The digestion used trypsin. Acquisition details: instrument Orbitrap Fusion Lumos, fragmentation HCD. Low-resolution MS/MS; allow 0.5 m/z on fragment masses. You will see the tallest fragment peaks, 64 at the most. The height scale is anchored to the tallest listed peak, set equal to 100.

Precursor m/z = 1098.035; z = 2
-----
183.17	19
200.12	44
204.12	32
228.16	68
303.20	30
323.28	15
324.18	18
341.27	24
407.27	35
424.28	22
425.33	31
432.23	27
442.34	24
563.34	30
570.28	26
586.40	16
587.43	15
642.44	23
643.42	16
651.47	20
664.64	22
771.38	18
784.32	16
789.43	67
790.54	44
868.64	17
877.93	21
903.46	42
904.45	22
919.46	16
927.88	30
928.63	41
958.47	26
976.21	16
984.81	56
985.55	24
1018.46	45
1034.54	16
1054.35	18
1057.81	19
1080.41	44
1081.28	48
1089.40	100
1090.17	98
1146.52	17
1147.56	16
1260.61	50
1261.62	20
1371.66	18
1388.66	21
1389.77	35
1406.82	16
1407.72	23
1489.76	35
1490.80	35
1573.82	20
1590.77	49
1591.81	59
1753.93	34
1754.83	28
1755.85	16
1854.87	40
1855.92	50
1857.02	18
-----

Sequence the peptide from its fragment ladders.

The neutral mass of the precursor (m/z 1098.035, 2+) is 2194.055 Da.

y series, C-terminal residue first, counted from water plus a proton (19.018):
y2 204.12: +185.10 = a mass that would fit A + N, or G + K/Q
y3 303.20: +99.08 = V
y4 432.23: +129.03 = E
y5 563.34: +131.11 = M
y7 789.43: +226.09 = a mass that would fit E + P, or L/I + L/I
y8 903.46: +114.03 = N
y9 1018.46: +115.00 = D
y10 1146.52: +128.06 = K/Q
y11 1260.61: +114.09 = N
y12 1388.66: +128.05 = K/Q
y13 1489.76: +101.10 = T
y14 1590.77: +101.01 = T
y15 1753.93: +163.16 = Y
y16 1854.87: +100.94 = T
Going from the last y ion to the whole peptide (MH+): 340.19 = residues left unassigned

b-ion ladder, read starting at the N-terminus, from a single proton (1.007):
b2 228.16: +227.15 = a mass that would fit A + R, or K/Q + V, or L/I + N
b3 341.27: +113.11 = L/I
b4 442.34: +101.07 = T
b 1406.82: +964.48 = residues left unassigned

Putting the steps together: <gap 227.15>LTYTT(K/Q)N(K/Q)DN<gap 226.09>MEV<gap 185.10>. This is not a full sequence. Read L as L or I.

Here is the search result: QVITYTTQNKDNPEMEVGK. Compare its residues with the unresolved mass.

227.15 Da is QV, whose residues add up to 227.127.
226.09 Da is PE, whose residues add up to 226.095.
185.10 Da is GK, whose residues add up to 185.116.
Total: 2194.058 Da calculated, 2194.055 Da from the precursor.

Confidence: 0.99
Identified fragments:
precursor-H2O²⁺	1089.40
b_2	228.16
y_7	789.43
y_14 iso1	1591.81
y_17²⁺	984.81
y_16 iso1	1855.92
y_11	1260.61
y_14	1590.77
y_9	1018.46
a_2	200.12
y_7 iso1	790.54
y_8	903.46
y_16	1854.87
y_13	1489.76
y_13 iso1	1490.80
y_15	1753.93
y_2	204.12
b_4-NH3	425.33
y_3	303.20
y_16²⁺	927.88
y_5	563.34
y_15 iso1	1754.83
y_4	432.23
b_3	341.27
b_4	442.34
b_4-H2O	424.28
y_8 iso1	904.45
y_12	1388.66
y_14-NH3	1573.82
y_11 iso1	1261.62
y_7-H2O	771.38
y_12-NH3	1371.66
b_3-NH3	324.18
y_10	1146.52
y_15-H2O²⁺	868.64
b_12	1406.82
y_10 iso1	1147.56
b_3-H2O	323.28